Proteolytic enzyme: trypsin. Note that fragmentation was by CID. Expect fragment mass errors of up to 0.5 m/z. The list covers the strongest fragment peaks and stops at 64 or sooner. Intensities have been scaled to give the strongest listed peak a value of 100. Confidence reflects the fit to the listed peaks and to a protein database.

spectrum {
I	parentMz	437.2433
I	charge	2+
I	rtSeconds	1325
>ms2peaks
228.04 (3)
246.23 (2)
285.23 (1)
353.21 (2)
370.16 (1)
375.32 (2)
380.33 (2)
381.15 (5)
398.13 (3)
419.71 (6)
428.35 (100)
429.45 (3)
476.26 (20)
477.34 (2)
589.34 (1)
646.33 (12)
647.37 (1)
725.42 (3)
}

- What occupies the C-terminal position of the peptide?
  Arginine, R.

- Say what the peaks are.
  y2 +AR 246.23 | y3 +E 375.32 | y4 +T 476.26 | y6 +GI 646.33 | b4 398.13 | b4-NH3 381.15 | p-H2O 2+ 428.35 | y4 13C 477.34 | y6 13C 647.37

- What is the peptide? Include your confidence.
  {"LNGITEAR": 0.99}